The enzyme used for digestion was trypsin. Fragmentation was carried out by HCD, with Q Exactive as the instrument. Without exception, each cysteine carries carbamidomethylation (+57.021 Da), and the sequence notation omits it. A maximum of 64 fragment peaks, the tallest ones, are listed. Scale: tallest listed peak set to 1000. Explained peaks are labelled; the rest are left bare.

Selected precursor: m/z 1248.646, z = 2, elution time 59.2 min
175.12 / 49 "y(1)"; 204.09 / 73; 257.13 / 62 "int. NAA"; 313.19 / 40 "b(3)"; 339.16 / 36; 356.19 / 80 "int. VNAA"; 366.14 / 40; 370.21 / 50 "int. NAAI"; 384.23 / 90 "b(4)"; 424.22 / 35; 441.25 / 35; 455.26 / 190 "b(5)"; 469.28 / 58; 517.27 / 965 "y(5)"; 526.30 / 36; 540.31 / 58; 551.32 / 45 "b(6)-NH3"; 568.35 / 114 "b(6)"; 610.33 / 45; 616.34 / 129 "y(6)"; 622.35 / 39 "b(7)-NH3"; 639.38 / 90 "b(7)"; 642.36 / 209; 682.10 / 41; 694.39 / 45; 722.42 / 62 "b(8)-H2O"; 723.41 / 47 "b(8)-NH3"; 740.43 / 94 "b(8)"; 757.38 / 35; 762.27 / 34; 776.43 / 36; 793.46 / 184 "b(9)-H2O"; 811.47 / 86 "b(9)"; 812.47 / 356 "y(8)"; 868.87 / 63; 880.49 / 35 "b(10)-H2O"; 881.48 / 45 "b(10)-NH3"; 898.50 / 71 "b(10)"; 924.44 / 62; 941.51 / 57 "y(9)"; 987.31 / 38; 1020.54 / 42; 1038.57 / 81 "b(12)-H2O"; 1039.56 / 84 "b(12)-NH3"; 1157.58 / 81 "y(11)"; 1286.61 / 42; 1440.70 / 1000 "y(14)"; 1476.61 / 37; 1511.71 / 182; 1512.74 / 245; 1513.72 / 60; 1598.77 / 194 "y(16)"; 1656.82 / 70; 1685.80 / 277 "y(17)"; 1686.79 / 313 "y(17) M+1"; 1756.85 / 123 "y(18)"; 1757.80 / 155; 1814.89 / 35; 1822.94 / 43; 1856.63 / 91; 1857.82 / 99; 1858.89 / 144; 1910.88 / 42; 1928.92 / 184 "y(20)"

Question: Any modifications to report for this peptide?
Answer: Nope.

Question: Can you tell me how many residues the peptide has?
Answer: The peptide has 26 residues.

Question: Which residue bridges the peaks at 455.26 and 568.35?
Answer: Spacing 113.09 -> leucine or isoleucine (L/I), residue mass 113.08.

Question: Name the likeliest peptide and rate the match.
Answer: VVNAAIATASSAPGESEEPVVPSASR (prob. 99%)

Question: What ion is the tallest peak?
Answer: The signal at m/z 1440.70 corresponds to y(14), namely the last 14 residues (PGESEEPVVPSASR), charge 1+.

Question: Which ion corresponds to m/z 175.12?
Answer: The ion y(1) accounts for m/z 175.12: the last residue (R), charge 1+.